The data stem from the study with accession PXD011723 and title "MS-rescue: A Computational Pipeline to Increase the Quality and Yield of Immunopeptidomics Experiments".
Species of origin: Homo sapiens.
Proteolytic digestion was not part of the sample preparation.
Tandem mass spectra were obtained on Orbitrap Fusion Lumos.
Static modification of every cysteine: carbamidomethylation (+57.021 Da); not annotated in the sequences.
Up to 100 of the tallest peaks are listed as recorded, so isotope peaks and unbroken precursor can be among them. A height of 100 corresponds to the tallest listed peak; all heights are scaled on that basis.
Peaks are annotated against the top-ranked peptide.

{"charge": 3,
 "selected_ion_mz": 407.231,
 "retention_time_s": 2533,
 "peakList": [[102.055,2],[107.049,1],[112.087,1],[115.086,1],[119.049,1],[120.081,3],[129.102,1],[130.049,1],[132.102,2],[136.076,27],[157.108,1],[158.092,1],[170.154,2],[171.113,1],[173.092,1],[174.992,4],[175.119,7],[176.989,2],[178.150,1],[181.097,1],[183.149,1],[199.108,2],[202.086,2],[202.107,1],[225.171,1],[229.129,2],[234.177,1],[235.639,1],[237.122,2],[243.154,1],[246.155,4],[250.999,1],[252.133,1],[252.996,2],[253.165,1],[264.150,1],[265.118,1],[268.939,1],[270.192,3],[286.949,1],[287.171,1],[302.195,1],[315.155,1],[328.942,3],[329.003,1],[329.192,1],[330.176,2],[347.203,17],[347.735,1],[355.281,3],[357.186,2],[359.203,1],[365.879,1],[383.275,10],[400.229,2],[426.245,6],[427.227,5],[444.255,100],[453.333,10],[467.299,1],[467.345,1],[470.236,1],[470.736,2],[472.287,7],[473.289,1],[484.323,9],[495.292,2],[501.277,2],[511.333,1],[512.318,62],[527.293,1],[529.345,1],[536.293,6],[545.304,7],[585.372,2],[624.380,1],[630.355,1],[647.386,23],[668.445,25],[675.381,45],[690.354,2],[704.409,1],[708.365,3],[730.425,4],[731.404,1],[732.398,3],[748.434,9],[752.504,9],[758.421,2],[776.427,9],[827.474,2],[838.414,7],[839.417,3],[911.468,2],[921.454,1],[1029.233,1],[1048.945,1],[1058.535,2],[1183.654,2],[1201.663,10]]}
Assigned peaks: 175.119 is y1, 246.155 is y2, 347.203 is y3, 444.255 is y4, 545.304 is y5, 708.365 is y6, 270.192 is b2, 383.275 is b3, 512.318 is b4, 675.381 is b5, 776.427 is b6, 157.108 is y1-H2O, 158.092 is y1-NH3, 229.129 is y2-NH3, 329.192 is y3-H2O, 330.176 is y3-NH3, 426.245 is y4-H2O, 427.227 is y4-NH3, 527.293 is y5-H2O, 264.150 is y5-H2O(2+), 690.354 is y6-H2O, 253.165 is b2-NH3, 495.292 is b4-NH3, 758.421 is b6-H2O, 355.281 is a3, 484.323 is a4, 647.386 is a5, 748.434 is a6, 171.113 is internal-TP-CO, 173.092 is internal-TA, 181.097 is internal-TP-H2O, 199.108 is internal-TP, 237.122 is internal-YT-CO, 265.118 is internal-YT, 102.055 is imm. E, 112.087 is imm. R-NH3, 136.076 is imm. Y
Candidate sequences:
1. RLLEYTPTAR (prob. 99%)
Modified residues: none; Formula: C54H90N16O16; Calculated monoisotopic mass: 1218.6721 Da; Explained intensity: 70%; Bonds covered: 8 of 9; From protein: Glycogen synthase kinase-3 beta (GSK3B, P49841); Protein positions: 319-328; Protein's organism: Homo sapiens